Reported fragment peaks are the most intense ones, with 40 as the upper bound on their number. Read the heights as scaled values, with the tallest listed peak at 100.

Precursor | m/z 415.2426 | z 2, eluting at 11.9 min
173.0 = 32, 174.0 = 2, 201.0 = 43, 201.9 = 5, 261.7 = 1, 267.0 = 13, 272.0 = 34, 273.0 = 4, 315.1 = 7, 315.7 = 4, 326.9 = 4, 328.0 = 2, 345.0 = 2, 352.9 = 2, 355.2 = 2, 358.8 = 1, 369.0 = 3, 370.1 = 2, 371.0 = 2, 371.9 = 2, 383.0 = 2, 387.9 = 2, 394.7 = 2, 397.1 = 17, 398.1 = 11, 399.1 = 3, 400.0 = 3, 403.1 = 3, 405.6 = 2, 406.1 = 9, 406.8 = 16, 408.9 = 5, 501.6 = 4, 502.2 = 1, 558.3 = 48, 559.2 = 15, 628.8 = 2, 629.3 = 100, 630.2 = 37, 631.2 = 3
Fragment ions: y(6)+ at 558.3 | y(7)+ at 629.3 | y(7)++ at 315.1 | b(2)+ at 201.0 | b(3)+ at 272.0 | b(4)+ at 369.0 | a(2)+ at 173.0 | precursor-H2O++ at 406.1 | y(6)+ iso1 at 559.2 | y(7)+ iso1 at 630.2
First choice: SLAPTAAAK (prob. 60%)

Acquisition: This one is from Homo sapiens. Conditions of this sample: material: blood serum; extract: monomeric IgA1 fraction. The digesting enzyme was trypsin. MS instrument: LTQ Orbitrap Velos. Expect fragment mass errors of up to 0.5 m/z.